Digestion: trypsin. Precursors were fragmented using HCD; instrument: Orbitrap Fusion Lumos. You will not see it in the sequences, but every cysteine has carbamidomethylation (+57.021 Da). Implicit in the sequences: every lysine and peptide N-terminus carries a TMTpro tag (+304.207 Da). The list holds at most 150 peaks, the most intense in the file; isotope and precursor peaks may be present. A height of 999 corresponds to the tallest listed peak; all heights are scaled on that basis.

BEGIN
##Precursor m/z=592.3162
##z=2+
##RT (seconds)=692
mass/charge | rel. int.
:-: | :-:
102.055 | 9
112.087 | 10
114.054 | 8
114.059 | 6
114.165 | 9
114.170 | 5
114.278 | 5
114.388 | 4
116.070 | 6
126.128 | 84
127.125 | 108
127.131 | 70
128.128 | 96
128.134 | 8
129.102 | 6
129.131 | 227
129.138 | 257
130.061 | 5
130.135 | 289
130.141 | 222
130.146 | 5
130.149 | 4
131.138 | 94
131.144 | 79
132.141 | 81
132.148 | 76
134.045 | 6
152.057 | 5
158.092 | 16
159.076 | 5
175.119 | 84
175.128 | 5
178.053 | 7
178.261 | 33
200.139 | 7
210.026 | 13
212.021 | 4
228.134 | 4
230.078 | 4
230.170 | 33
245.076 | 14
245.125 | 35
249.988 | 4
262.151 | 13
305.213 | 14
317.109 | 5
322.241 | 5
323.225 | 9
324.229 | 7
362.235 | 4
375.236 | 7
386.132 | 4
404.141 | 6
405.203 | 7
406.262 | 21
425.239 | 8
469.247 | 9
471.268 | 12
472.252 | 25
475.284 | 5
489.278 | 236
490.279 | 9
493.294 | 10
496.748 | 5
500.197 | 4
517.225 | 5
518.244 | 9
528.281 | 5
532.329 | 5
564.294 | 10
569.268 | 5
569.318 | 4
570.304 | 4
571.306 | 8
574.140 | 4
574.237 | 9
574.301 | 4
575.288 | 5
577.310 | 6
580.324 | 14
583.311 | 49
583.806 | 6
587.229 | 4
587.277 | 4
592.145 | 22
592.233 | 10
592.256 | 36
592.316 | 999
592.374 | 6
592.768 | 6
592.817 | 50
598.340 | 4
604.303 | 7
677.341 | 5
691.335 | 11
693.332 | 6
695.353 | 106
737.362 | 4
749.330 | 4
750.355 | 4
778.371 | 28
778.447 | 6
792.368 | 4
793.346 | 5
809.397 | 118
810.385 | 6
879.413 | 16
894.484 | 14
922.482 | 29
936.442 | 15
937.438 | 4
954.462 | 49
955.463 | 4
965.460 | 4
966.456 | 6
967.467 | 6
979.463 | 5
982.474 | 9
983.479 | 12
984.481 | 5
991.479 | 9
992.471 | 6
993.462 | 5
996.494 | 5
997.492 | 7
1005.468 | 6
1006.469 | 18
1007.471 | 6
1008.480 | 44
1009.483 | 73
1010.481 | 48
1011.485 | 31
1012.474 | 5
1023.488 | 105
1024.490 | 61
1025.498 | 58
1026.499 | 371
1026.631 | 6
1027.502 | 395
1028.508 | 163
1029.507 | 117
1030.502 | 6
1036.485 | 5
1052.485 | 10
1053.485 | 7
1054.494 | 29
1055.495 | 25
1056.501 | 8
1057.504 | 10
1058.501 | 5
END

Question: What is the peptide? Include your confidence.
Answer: {"TSSDNISR": "very strong"}

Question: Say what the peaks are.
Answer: imm R-NH3 112.087 | tag reporter 126.128 | tag reporter 127.125 | tag reporter 127.131 | tag reporter 128.128 | tag reporter 128.134 | tag reporter 129.131 | tag reporter 129.138 | tag reporter 130.135 | tag reporter 130.141 | tag reporter 130.146 | tag reporter 131.138 | tag reporter 131.144 | tag reporter 132.141 | tag reporter 132.148 | y1-NH3 158.092 | y1 175.119 | y2-NH3 245.125 | y2 262.151 | tag ion 305.213 | SDN internal 317.109 | y3 375.236 | SSDN internal 404.141 | b1 406.262 | y4-H2O 471.268 | y4-NH3 472.252 | b2-H2O 475.284 | y4 489.278 | y4 13C 490.279 | b2 493.294 | b3 580.324 | precursor-H2O^2+ 583.311 | y5-NH3 587.277 | precursor^2+ 592.316 | precursor^2+ 13C 592.817 | y5 604.303 | b4-H2O 677.341 | y6 691.335 | b4 695.353 | y7 778.371 | b5-NH3 792.368 | b5 809.397 | a6 894.484 | b6 922.482

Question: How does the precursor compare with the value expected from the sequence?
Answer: The calculated m/z equals 592.3155; accordingly, the error equals +1.1 ppm.